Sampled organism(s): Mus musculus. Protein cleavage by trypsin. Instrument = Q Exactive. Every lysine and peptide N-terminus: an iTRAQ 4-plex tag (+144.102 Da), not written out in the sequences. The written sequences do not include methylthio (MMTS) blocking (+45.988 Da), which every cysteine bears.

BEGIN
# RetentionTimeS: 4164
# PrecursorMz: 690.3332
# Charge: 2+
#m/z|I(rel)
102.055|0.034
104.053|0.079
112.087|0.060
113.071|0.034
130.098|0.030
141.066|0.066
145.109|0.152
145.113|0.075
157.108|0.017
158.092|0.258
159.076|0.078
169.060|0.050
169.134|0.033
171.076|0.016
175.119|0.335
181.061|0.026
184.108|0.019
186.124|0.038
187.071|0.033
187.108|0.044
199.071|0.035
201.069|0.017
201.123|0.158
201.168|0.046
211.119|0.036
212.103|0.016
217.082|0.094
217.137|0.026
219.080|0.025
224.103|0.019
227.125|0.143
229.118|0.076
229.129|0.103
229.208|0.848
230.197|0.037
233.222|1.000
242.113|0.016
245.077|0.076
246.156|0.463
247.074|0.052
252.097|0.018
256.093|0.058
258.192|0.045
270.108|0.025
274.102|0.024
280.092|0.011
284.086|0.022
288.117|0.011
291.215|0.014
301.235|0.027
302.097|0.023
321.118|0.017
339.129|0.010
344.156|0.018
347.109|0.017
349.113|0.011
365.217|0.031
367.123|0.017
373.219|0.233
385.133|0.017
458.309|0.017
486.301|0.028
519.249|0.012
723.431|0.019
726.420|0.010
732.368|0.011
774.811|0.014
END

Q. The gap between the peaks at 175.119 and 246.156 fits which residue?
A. Gap of 71.037 observed, consistent with residue mass 71.037 for alanine (A).

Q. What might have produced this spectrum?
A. LDLMDEGTDAR, probability 0.99

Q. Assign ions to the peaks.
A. Imm-E = 102.055; Imm-M = 104.053; Imm-R-NH3 = 112.087; cleaved tag = 145.109; y1-H2O = 157.108; y1-NH3 = 158.092; y1 = 175.119; y2-NH3 = 229.129; a1 = 230.197; y2 = 246.156; internal GTD-H2O = 256.093; b1 = 258.192; internal EGT-H2O = 270.108; internal GTD = 274.102; internal DEG-H2O = 284.086; internal EGT = 288.117; internal DEG = 302.097; y3-NH3 = 344.156; b2 = 373.219; a3 = 458.309; b3 = 486.301; y5 = 519.249; b5 = 732.368

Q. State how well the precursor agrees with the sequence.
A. The m/z calculates to 690.3333, so the error is -0.1 ppm.

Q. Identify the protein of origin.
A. Dynamin-1 (Dnm1, P39053), residues 207 to 217; the same sequence is also encoded elsewhere (other genes: 2).

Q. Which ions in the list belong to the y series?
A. y1, y2 and y5.